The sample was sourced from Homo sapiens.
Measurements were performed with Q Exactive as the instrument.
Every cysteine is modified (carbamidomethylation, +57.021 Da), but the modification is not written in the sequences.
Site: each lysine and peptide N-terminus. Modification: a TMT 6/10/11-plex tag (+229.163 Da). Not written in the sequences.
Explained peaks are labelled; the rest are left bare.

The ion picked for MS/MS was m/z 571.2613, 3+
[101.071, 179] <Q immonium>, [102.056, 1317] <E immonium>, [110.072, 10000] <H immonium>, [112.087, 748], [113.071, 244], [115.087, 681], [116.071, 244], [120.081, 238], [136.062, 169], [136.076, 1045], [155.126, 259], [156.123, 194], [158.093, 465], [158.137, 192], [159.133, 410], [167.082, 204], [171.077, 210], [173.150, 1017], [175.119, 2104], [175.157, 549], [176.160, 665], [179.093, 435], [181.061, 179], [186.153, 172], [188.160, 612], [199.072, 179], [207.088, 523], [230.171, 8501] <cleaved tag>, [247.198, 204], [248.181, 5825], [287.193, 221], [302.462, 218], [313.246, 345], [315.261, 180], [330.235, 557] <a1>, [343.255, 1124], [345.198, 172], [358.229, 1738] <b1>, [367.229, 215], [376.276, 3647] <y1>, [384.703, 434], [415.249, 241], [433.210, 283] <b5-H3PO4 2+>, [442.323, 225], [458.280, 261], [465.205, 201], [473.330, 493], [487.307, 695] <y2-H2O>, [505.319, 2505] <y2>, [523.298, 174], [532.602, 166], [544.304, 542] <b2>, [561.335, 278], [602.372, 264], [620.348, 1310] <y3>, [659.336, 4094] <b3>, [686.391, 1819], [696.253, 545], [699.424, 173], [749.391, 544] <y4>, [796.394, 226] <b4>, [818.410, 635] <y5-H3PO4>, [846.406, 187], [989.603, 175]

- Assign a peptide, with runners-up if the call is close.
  {"QWDHS(+79.97)EDEK": "99%"}

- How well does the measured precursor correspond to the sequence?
  From the calculated m/z, 571.2625, an error of -2.1 ppm follows.

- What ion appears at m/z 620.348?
  m/z 620.348 is due to y3, that is, the last 3 residues (DEK), charge 1+.

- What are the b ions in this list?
  b1, b2, b3 and b4.